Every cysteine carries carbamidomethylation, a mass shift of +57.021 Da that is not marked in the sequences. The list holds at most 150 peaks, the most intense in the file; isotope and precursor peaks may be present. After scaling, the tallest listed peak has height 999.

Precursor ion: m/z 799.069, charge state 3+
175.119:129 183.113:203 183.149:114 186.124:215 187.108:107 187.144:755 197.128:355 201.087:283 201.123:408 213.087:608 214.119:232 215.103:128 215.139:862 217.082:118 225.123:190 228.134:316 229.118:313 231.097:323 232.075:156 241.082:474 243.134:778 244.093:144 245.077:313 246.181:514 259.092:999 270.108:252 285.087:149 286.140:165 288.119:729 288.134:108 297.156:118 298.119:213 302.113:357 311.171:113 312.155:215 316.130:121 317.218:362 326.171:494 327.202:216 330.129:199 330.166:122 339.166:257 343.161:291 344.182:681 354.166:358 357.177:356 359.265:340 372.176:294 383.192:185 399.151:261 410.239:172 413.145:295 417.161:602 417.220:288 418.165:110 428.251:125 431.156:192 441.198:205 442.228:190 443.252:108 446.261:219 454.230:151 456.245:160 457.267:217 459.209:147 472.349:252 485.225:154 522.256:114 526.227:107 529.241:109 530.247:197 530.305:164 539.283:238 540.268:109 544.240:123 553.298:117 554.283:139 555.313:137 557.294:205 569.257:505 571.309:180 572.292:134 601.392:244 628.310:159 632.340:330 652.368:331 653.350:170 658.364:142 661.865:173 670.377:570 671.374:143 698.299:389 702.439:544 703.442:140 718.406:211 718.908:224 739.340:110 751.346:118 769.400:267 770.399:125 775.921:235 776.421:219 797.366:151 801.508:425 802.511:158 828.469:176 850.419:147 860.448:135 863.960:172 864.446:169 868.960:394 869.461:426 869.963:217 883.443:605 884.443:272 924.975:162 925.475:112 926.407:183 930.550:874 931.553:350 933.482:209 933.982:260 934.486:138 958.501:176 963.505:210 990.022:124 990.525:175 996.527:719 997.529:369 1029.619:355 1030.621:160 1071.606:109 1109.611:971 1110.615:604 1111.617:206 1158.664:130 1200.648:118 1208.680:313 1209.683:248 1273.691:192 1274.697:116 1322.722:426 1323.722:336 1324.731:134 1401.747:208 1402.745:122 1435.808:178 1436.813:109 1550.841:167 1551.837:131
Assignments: {"246.18": "y2 +VK", "317.22": "y3 +A", "446.26": "y4 +E", "632.34": "y5 +W", "769.40": "y6 +H", "883.44": "y7 +N", "442.23": "y7²⁺", "996.53": "y8 +L", "1109.61": "y9 +L", "555.31": "y9²⁺", "1208.68": "y10 +V", "1322.72": "y11 +N", "661.87": "y11²⁺", "1435.81": "y12 +L", "718.41": "y12²⁺", "1550.84": "y13 +D", "775.92": "y13²⁺", "868.96": "y14²⁺ +W", "933.48": "y15²⁺ +E", "990.02": "y16²⁺ +L", "288.12": "b3 +SAE", "417.16": "b4 +E", "530.25": "b5 +L", "428.25": "y4-H2O", "653.35": "y11-NH3²⁺", "860.45": "y14-NH3²⁺", "924.98": "y15-NH3²⁺", "270.11": "b3-H2O", "399.15": "b4-H2O", "327.20": "internal-LNV", "330.13": "internal-AEE", "343.16": "internal-DLN", "354.17": "internal-EEL-H2O", "372.18": "internal-EEL", "413.15": "internal-EWD-H2O", "431.16": "internal-EWD", "529.24": "internal-WDLN", "544.24": "internal-LEWD", "418.17": "b4 M+1", "718.91": "y12²⁺ M+1", "770.40": "y6 M+1", "776.42": "y13²⁺ M+1", "869.46": "y14²⁺ M+1", "869.96": "y14²⁺ M+2", "884.44": "y7 M+1", "925.48": "y15-NH3²⁺ M+1", "933.98": "y15²⁺ M+1", "934.49": "y15²⁺ M+2", "990.53": "y16²⁺ M+1", "997.53": "y8 M+1", "1110.62": "y9 M+1", "1111.62": "y9 M+2", "1209.68": "y10 M+1", "1323.72": "y11 M+1", "1324.73": "y11 M+2", "1436.81": "y12 M+1", "1551.84": "y13 M+1"}
Assignment: SAEELEWDLNVLLNHWEAVK, probability 99%
Formula: C109H163N27O34 | Organism: Aliivibrio salmonicida | Order taken from the database: S1-E3, V19-K20

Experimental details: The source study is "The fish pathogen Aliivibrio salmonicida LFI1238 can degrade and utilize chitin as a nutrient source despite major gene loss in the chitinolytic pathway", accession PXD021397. Sampled organism(s): Aliivibrio salmonicida LFI1238. Sample details: strain: LFI1238; medium: minimal medium with 1% beta-chitin as sole carbon source; time: mid-exponential phase. Digestion: trypsin. Setup: Q Exactive, HCD.